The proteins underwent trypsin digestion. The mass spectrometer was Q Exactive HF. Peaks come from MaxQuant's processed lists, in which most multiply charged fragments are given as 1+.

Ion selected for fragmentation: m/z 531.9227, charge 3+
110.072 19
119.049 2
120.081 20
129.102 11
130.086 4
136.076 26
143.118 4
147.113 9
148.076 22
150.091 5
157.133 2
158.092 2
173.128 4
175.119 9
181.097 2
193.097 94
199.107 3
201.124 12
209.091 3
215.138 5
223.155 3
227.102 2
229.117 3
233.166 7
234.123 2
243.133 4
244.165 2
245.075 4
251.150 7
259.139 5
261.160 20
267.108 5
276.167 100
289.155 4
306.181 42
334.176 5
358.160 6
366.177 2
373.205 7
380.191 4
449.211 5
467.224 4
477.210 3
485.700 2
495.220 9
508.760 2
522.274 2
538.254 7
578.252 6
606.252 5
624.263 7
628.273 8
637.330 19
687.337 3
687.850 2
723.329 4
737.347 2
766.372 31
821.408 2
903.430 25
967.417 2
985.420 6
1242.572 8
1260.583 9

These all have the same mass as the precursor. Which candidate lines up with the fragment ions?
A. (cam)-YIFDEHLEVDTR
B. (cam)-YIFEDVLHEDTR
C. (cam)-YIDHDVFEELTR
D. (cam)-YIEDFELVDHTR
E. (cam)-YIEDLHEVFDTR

Option E: (cam)-YIEDLHEVFDTR. Matched b and y ion counts: 5 for A, 5 for B, 6 for C, 7 for D and 10 for E.

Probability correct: 85%
Explained peaks:
| m/z | ion |
|---|---|
| 175.119 | y1 +R |
| 276.167 | y2 +T |
| 637.330 | y5 +VFD |
| 766.372 | y6 +E |
| 903.430 | y7 +H |
| 508.760 | y8^2+ +L |
| 1260.583 | y10 +ED |
| 687.337 | y11^2+ +I |
| 334.176 | b2 +(cam)-YI |
| 578.252 | b4 +ED |
| 158.092 | y1-NH3 |
| 259.139 | y2-NH3 |
| 1242.572 | y10-H2O |
| 193.097 | a1 |
| 306.181 | a2 |
| 201.124 | int. DL-CO |
| 215.138 | int. IE-CO |
| 223.155 | int. LH-CO |
| 229.117 | int. DL |
| 243.133 | int. IE |
| 245.075 | int. ED |
| 251.150 | int. LH |
| 267.108 | int. HE |
| 358.160 | int. IED |
| 366.177 | int. DLH |
| 380.191 | int. LHE |
| 495.220 | int. EDLH |
| 110.072 | Imm-H |
| 120.081 | Imm-F |
| 136.076 | Imm-Y |